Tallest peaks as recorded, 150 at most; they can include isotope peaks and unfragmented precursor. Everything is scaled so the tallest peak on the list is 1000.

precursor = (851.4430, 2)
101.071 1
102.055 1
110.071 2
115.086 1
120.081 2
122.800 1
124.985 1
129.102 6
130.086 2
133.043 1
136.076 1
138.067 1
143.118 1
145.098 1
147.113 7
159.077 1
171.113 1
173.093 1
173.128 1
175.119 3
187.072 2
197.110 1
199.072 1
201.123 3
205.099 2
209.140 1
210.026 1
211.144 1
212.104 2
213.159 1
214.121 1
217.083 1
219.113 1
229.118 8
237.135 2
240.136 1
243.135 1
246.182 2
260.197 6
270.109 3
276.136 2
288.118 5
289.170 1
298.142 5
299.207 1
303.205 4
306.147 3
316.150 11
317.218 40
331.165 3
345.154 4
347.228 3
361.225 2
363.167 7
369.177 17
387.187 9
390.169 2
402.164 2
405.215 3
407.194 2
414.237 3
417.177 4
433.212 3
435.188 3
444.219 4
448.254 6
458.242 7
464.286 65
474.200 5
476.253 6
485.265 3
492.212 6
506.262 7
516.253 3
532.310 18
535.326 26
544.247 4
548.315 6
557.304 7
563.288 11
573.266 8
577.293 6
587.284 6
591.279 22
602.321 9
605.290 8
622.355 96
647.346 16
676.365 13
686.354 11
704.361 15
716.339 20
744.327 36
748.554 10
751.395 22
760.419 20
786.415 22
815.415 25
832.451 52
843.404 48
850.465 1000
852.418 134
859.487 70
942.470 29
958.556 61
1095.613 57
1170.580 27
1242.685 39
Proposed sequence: ATGETFHVVLDTQGVK
Match probability: 0.99
Mods: none
Elemental formula: C75H120N20O25
Calculated monoisotopic mass: 1700.8733 Da
Explained intensity: 22%
Precursor neutral mass: 1700.871 Da
Stretches of unproven order: A1-T2, G3-T5, T12-Q13
Peak assignments: immonium Q 101.071, immonium E 102.055, immonium H 110.071, immonium F 120.081, y1-H2O 129.102, y1-NH3 130.086, a2 145.098, y1 147.113, b2 173.093, b3-H2O 212.104, y2 246.182, int(TGE-H2O) 270.109, int(TGE) 288.118, y3 303.205, int(DTQG) 402.164, y4-NH3 414.237, int(GETF) 435.188, y5 532.310, y10^2 548.315, y6 647.346, a7 716.339, b7 744.327, y7 760.419, b8 843.404, y8 859.487, b9 942.470, y9 958.556, y10 1095.613, b11 1170.580, y11 1242.685

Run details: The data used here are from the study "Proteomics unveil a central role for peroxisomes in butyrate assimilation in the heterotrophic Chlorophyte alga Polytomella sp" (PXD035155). The sample originates from Polytomella sp. SAG 198.80. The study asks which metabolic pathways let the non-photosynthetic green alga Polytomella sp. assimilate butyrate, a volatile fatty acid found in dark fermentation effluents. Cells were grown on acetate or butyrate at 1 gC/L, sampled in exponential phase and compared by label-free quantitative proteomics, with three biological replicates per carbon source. Sample conditions: strain: SAG 198.80; material: cells; medium: HBP medium with butyrate (1 gC/L); time: exponential growth phase. The sample was digested using trypsin. Which instrument? Q Exactive HF.